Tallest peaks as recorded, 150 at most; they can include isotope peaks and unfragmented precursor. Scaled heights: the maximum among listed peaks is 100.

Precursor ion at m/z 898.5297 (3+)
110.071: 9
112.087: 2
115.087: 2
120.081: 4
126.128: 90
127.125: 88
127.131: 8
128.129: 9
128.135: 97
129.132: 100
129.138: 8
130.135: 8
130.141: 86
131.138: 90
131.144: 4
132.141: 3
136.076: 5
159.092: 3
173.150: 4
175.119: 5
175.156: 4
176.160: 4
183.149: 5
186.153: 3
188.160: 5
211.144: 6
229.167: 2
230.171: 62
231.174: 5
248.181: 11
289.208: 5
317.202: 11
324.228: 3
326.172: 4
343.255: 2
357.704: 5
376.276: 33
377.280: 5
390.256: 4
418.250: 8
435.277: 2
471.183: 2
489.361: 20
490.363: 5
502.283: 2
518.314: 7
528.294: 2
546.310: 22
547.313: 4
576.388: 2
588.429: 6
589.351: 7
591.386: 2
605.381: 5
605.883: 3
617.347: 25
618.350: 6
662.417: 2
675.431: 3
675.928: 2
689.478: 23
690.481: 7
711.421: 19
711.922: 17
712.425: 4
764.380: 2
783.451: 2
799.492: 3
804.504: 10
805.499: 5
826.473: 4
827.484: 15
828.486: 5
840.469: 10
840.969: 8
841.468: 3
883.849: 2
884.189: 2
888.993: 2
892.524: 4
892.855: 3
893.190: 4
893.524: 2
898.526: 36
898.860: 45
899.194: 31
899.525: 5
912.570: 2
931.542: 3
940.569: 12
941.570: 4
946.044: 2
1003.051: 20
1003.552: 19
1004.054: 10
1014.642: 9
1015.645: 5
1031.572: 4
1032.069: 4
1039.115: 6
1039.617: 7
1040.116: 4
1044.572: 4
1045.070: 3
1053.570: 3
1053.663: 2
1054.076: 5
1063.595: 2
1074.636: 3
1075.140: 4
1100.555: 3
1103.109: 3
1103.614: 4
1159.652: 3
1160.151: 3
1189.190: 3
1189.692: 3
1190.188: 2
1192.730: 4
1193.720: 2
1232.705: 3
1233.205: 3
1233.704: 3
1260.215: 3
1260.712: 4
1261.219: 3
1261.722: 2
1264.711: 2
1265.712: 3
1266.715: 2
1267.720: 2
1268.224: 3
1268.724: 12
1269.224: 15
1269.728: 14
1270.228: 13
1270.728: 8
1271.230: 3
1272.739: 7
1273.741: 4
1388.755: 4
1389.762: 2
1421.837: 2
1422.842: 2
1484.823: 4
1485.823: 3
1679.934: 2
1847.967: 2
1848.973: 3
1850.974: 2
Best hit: [+229.1629]-STQAPLIIRPDSGNPLDTVLK[+229.1629]
Certainty: very strong
Modifications: a TMT 6/10/11-plex tag on the N-terminus and a TMT 6/10/11-plex tag on K21; Molecular formula: C114[13C]8H207N29[15N]2O36; Calculated monoisotopic mass: 2692.5529 Da; Precursor mass error: +5.3 ppm; Share of listed intensity explained: 85%; Protein's organism: Homo sapiens
Assignments:
- Imm-R-NH3, 112.09
- tag reporter, 126.13
- tag reporter, 127.13
- tag reporter, 127.13
- tag reporter, 128.13
- tag reporter, 128.14
- tag reporter, 129.13
- tag reporter, 129.14
- tag reporter, 130.14
- tag reporter, 130.14
- tag reporter, 131.14
- tag reporter, 131.14
- tag reporter iso1, 132.14
- int PL-CO, 183.15
- int PL, 211.14
- whole tag, 230.17
- whole tag iso1, 231.17
- a1+, 289.21
- b1+, 317.20
- int PLI, 324.23
- int PLD, 326.17
- y1+, 376.28
- y1+ iso1, 377.28
- a2+, 390.26
- b2+, 418.25
- int PDSGN, 471.18
- y2+, 489.36
- y2+ iso1, 490.36
- a3+, 518.31
- b3-H2O+, 528.29
- b3+, 546.31
- b3+ iso1, 547.31
- y3+, 588.43
- a4+, 589.35
- b9++, 605.38
- b9++ iso1, 605.88
- b4+, 617.35
- b4+ iso1, 618.35
- y4+, 689.48
- y4+ iso1, 690.48
- b11++, 711.42
- b11++ iso1, 711.92
- b11++ iso2, 712.43
- b13++, 783.45
- a6+, 799.49
- y5+, 804.50
- b6+, 827.48
- b6+ iso1, 828.49
- b14++, 840.47
- b14++ iso1, 840.97
- b14++ iso2, 841.47
- b15++, 888.99
- precursor-H2O+++, 892.52
- precursor-H2O+++ iso1, 892.86
- precursor-H2O+++ iso2, 893.19
- precursor-H2O+++ iso3, 893.52
- precursor+++, 898.53
- precursor+++ iso1, 898.86
- precursor+++ iso2, 899.19
- precursor+++ iso3, 899.53
- a7+, 912.57
- b7+, 940.57
- b7+ iso1, 941.57
- b17++, 1003.05
- b17++ iso1, 1003.55
- b17++ iso2, 1004.05
- y7+, 1014.64
- y7+ iso1, 1015.65
- y17++, 1039.12
- y17++ iso1, 1039.62
- y17++ iso2, 1040.12
- b18-H2O++, 1044.57
- b18-H2O++ iso1, 1045.07
- b18++, 1053.57
- b18++ iso1, 1054.08
- y18++, 1074.64
- y18++ iso1, 1075.14
- b19++, 1103.11
- b19++ iso1, 1103.61
- b20++, 1159.65
- b20++ iso1, 1160.15
- y20++, 1189.19
- y20++ iso1, 1189.69
- y20++ iso2, 1190.19
- b9-NH3+, 1192.73
- y10+, 1272.74
- y10+ iso1, 1273.74
- b11+, 1421.84
- b11+ iso1, 1422.84
- y12+, 1484.82
- y12+ iso1, 1485.82
- b14+, 1679.93

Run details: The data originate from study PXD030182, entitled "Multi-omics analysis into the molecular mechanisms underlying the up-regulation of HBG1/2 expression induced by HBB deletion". Taxon: Homo sapiens. Conditions of this sample: strain: HUDEP2; material: cells; mixed conditions: wild type and HBB knockout. The proteins were cleaved with trypsin. Fragment spectra were generated by HCD and measured on LTQ Orbitrap.